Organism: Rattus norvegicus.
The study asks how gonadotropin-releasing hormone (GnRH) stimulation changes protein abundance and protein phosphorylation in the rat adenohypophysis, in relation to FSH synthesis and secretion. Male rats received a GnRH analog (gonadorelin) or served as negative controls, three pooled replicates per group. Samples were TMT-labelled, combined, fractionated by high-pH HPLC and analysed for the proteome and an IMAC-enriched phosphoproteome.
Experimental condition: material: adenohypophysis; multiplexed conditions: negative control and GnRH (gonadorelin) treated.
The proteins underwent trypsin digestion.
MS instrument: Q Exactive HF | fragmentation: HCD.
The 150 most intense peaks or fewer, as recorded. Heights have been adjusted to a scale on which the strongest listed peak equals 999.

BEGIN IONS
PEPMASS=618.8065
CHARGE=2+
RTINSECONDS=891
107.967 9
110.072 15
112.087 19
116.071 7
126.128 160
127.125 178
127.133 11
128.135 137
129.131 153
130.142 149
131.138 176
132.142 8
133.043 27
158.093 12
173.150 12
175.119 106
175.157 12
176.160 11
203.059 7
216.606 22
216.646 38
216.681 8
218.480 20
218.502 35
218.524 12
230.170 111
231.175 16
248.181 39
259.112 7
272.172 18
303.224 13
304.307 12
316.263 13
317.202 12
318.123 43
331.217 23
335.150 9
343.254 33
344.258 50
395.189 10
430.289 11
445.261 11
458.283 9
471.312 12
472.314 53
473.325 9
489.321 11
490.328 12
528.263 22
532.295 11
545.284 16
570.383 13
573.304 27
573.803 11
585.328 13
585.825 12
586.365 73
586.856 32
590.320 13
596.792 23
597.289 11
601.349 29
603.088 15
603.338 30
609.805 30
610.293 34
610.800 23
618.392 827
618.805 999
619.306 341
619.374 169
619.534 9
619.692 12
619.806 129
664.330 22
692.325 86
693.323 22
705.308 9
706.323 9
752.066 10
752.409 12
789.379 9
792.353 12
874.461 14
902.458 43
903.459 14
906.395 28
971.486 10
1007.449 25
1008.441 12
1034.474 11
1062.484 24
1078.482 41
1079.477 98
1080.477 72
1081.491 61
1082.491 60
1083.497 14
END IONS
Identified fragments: 175.12 (y1) | 335.15 (y2) | 545.28 (y4) | 705.31 (y5) | 792.35 (y6) | 906.40 (y7) | 331.22 (b1) | 445.26 (b2) | 532.30 (b3) | 692.33 (b4) | 789.38 (b5) | 902.46 (b6) | 1062.48 (b7) | 158.09 (y1-NH3) | 318.12 (y2-NH3) | 528.26 (y4-NH3) | 303.22 (a1) | 664.33 (a4) | 874.46 (a6) | 609.81 (precursor-H2O^2) | 610.29 (precursor-NH3^2) | 618.81 (precursor^2) | 112.09 (imm R-NH3) | 133.04 (imm C(cam)) | 230.17 (intact tag) | 126.13 (reporter) | 127.13 (reporter) | 127.13 (reporter) | 128.14 (reporter) | 129.13 (reporter) | 130.14 (reporter) | 131.14 (reporter) | 132.14 (reporter M+1) | 231.18 (intact tag M+1) | 619.31 (precursor^2 M+1) | 693.32 (b4 M+1) | 903.46 (b6 M+1)
Leading candidate: (tmt)-TNSC(cam)PLC(cam)R
Estimated confidence: almost certain, 99%
Other possibilities: nothing close
PTMs: a TMT 6/10/11-plex tag on the N-terminus, carbamidomethylation on C4 and carbamidomethylation on C7; Precursor error: +2.5 ppm; Matched intensity: 56%; Bond coverage: 7 of 7; Measured neutral mass: 1235.598 Da; Stretches of unproven order: none